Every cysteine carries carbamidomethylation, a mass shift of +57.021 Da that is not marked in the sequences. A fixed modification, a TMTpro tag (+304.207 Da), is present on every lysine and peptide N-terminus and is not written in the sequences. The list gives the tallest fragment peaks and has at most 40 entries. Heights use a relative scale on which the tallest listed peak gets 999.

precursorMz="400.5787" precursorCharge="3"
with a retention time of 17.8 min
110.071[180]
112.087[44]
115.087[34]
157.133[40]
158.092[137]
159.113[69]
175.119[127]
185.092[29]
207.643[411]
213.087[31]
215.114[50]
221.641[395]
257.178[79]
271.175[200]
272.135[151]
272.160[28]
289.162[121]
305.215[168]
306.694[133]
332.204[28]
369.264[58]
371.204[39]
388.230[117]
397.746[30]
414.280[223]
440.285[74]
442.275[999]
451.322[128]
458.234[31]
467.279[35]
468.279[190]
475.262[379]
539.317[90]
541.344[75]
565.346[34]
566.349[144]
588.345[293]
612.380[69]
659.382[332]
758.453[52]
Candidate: HVALSVGGR
Confidence: 99%
Other contenders: none close
Mods: only the fixed ones
Molecular formula: C46[13C]7H91N15[15N]2O14
Calculated monoisotopic mass: 1198.7107 Da
Precursor error: +3.0 ppm
Backbone bonds with an ion: 7 of 8
Taxon: Homo sapiens
Residues the ladder does not order: none
Peak annotations:
110.071,imm. H
112.087,imm. R-NH3
158.092,y1-NH3+
175.119,y1+
215.114,y2-NH3+
221.641,b1++
271.175,b2++
272.135,y3-NH3+
272.160,int(ALS)
289.162,y3+
305.215,intact tag
306.694,b3++
371.204,y4-NH3+
388.230,y4+
397.746,b5-H2O++
414.280,a1+
442.275,b1+
458.234,y5-NH3+
475.262,y5+
541.344,b2+
588.345,y6+
612.380,b3+
659.382,y7+
758.453,y8+

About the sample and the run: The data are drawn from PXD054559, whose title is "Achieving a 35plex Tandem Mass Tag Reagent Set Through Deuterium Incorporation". Derived from Homo sapiens. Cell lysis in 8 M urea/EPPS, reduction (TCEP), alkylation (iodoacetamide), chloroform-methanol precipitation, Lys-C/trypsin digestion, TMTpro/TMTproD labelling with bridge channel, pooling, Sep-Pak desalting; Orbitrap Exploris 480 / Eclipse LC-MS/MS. Conditions of this sample: material: cells. Proteins were proteolysed with trypsin. Tandem mass spectra were obtained by HCD.